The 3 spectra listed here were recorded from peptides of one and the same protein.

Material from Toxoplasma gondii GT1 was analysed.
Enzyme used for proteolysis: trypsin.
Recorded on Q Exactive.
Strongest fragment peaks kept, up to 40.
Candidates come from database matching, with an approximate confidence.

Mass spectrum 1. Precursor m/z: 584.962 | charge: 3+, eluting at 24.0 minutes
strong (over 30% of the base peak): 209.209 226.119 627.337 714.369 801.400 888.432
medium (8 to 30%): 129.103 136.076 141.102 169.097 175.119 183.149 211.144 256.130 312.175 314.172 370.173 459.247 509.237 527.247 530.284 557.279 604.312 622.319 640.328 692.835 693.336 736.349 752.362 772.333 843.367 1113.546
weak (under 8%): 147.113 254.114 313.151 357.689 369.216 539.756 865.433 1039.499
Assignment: LPASPSSPQSSSPAFHR (confidence 99%)
Labelled peaks: 627.34 [y5] | 888.43 [y8] | 714.37 [y6] | 226.12 [internal PQ] | 801.40 [y7] | 640.33 [b7] | 314.17 [y5^2] | 622.32 [b7-H2O] | 175.12 [y1] | 1113.55 [y10] | 557.28 [y10^2] | 169.10 [internal PA] | 256.13 [internal PAS] | 530.28 [y4] | 693.34 [y13^2 M+1] | 459.25 [y3] | 692.84 [y13^2] | 141.10 [internal PA-CO] | 312.18 [y2] | 183.15 [a2] | 527.25 [internal PASPSS] | 211.14 [b2] | 736.35 [y14^2] | 369.22 [b4] | 357.69 [y6^2] | 313.15 [internal SPQ] | 865.43 [b9] | 1039.50 [b11]

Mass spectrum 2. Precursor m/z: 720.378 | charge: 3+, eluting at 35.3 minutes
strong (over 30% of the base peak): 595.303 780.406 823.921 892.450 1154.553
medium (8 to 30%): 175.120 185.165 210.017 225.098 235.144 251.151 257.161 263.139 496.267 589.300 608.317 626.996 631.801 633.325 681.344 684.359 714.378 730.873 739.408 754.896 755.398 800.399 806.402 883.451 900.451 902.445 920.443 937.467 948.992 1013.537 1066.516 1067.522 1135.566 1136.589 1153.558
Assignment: VYLHSVVVALTGSDEERER (confidence 99%)
Labelled peaks: 823.92 [y15^2] | 892.45 [y16^2] | 780.41 [y14^2] | 595.30 [y16^3] | 948.99 [y17^2] | 730.87 [y13^2] | 263.14 [b2] | 235.14 [a2] | 589.30 [y4] | 681.34 [y12^2] | 175.12 [y1] | 251.15 [internal LH] | 883.45 [y16-H2O^2] | 714.38 [p-H2O^3] | 225.10 [internal HS] | 631.80 [y11^2]

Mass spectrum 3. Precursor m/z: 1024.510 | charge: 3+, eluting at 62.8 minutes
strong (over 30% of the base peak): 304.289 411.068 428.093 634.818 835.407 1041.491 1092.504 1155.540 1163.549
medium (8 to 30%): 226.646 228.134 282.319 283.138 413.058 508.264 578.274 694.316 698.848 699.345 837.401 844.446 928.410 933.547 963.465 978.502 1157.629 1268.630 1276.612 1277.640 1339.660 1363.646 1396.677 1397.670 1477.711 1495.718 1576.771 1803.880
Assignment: HAEDLQSFLNLAGVVNSLAEQPETFWR (confidence 99%)
Labelled peaks: 835.41 [y6] | 1163.55 [y9] | 634.82 [b11^2] | 1041.49 [b9] | 1092.50 [y8] | 1155.54 [b10] | 963.47 [y7] | 928.41 [b8] | 1477.71 [y12] | 1576.77 [y13] | 1268.63 [b11] | 1339.66 [b12] | 1397.67 [b13 M+1] | 699.35 [b13^2 M+1] | 694.32 [b6] | 1396.68 [b13] | 1276.61 [y10] | 1363.65 [y11] | 228.13 [internal LN] | 508.26 [y3] | 1803.88 [y16] | 578.27 [b10^2] | 698.85 [b13^2]

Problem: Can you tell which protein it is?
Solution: Peptidase M16 inactive domain-containing protein (TGGT1_214490, S7W5N7).

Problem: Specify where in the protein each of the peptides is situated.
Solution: LPASPSSPQSSSPAFHR (349-365), HAEDLQSFLNLAGVVNSLAEQPETFWR (547-573), VYLHSVVVALTGSDEERER (1237-1255).

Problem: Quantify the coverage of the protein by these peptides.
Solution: 5% coverage, from 63 of 1353 residues.